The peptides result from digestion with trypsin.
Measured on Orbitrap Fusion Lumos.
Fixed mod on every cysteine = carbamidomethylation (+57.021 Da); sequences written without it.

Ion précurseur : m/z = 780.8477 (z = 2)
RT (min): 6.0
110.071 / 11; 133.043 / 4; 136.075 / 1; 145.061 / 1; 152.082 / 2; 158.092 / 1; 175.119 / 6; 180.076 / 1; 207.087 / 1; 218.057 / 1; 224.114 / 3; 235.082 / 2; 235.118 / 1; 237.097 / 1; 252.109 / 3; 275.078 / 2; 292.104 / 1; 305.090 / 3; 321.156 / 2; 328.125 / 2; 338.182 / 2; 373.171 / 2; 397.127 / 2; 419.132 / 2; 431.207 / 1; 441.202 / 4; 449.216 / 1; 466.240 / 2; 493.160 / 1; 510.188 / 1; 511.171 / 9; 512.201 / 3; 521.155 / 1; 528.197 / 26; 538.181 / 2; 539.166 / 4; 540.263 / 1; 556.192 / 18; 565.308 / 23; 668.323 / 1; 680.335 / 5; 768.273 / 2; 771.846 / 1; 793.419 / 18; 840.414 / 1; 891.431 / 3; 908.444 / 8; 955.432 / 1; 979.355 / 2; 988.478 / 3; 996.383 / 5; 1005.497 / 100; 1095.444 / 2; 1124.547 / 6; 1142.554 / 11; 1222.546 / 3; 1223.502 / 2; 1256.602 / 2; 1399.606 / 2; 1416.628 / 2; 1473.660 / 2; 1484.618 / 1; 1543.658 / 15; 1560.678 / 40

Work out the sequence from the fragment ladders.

The precursor's neutral mass is 1559.681 Da, given m/z 780.8477 and charge 2+.

y ions in order from the C-terminus, measured from water plus a proton (19.018):
y1 175.119: +156.101 = R
y2 338.182: +163.063 = Y
y3 466.240: +128.058 = Q
y4 565.308: +99.068 = V
y5 680.335: +115.027 = D
y6 793.419: +113.084 = L/I
y7 908.444: +115.025 = D
y8 1005.497: +97.053 = P
y9 1142.554: +137.057 = H
y10 1256.602: +114.048 = N
y11 1416.628: +160.026 = C(+57.02)
y12 1473.660: +57.032 = G
MH+ - last y ion: 87.03 = S

b series (read from the N-terminus; start 1.007, a proton):
b2 145.061: +144.054 = a gap that fits G + S (order open)
b3 305.090: +160.029 = C(+57.02)
b4 419.132: +114.042 = N
b5 556.192: +137.060 = H
b7 768.273: +212.081 = a gap that fits D + P (order open)
b9 996.383: +228.110 = a gap that fits D + L/I, or E + V, or M + P (order open)
b10 1095.444: +99.061 = V
b11 1223.502: +128.058 = Q
Final b -> MH+ less water: 319.18 = a gap that fits R + Y (order open)

The sequence assigned to this spectrum is SGCNHPDLDVQYR, and its computed mass is 1559.679 Da. Telling L from I takes more than these masses.

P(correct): 99%
Peak annotations:
110.071 imm. H
133.043 imm. C(cam)
136.075 imm. Y
145.061 b2
158.092 y1-NH3
175.119 y1
218.057 internal GC
224.114 internal NH-CO
235.118 internal HP
252.109 internal NH
275.078 internal CN
305.090 b3
321.156 y2-NH3
338.182 y2
419.132 b4
449.216 y3-NH3
466.240 y3
528.197 a5
538.181 b5-H2O
539.166 b5-NH3
540.263 internal PDLDV
556.192 b5
565.308 y4
668.323 internal PDLDVQ
680.335 y5
768.273 b7
771.846 p-H2O²⁺
793.419 y6
908.444 y7
979.355 b9-NH3
988.478 y8-NH3
996.383 b9
1005.497 y8
1095.444 b10
1124.547 y9-H2O
1142.554 y9
1223.502 b11
1256.602 y10
1399.606 y11-NH3
1416.628 y11
1473.660 y12
1560.678 p